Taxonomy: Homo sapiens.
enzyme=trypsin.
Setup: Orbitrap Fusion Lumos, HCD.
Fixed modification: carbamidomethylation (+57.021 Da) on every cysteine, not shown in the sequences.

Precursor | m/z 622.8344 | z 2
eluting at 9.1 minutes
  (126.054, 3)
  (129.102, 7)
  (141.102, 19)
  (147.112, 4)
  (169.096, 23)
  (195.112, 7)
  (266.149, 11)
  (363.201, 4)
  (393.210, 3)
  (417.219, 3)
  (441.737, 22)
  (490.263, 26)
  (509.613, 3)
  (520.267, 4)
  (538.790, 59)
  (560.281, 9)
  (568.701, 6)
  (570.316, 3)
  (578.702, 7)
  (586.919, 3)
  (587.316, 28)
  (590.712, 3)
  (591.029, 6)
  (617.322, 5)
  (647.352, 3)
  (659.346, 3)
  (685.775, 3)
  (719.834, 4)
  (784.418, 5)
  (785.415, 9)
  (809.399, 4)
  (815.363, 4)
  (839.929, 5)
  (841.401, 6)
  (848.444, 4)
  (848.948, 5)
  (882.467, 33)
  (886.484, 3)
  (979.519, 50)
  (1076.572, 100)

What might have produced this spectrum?
APPPPPAPASSQK [0.99]

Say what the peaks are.
mz,ion
129.102,y1-H2O
141.102,a2
147.112,y1
169.096,b2
195.112,int. PP
266.149,b3
363.201,b4
393.210,y8^2+
441.737,y9^2+
490.263,y10^2+
520.267,y5
538.790,y11^2+
587.316,y12^2+
617.322,y6
785.415,y8
882.467,y9
979.519,y10
1076.572,y11